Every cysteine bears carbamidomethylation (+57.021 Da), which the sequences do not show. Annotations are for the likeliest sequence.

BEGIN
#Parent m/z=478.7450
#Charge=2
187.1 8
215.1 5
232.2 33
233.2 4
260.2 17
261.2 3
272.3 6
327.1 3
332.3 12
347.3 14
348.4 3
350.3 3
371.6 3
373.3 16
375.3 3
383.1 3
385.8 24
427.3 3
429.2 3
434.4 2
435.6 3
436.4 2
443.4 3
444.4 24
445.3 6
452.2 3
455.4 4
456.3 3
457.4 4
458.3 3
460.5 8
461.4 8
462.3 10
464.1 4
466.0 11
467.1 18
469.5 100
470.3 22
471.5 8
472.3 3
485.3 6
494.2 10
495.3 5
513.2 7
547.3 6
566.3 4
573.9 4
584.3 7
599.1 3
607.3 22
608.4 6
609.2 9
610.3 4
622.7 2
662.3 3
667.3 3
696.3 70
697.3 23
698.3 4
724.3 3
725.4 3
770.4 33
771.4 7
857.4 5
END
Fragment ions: precursor-H2O++ (469.5), y6 (770.4), y6++ (385.8), y4 (444.4), y5 (607.3), y3 (373.3), b3-H2O (332.3), b2 (187.1), y6 M+1 (771.4), b4 (513.2), b5 (584.3), y4 M+1 (445.3), a4 (485.3), y2 (272.3), y5 M+1 (608.4), y7 (857.4), b5-H2O (566.3), b6-H2O (667.3), y4-NH3 (427.3), b3 (350.3)
Interpretation: VSYYATPR
Match probability: 99%
Modifications: none
Formula: C44H65N11O13
Precursor error: -0.9 ppm
Matched intensity: 46%
Bonds covered: 6 of 7
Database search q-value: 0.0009

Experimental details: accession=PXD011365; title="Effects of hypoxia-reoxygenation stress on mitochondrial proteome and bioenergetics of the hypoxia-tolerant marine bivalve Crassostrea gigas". The sample analysed here came from Magallana gigas. Sample conditions: material: gill mitochondria; extract: phosphoprotein-enriched mitochondrial proteins. Digest: trypsin. The fragment scans are low resolution (about ±0.5 m/z).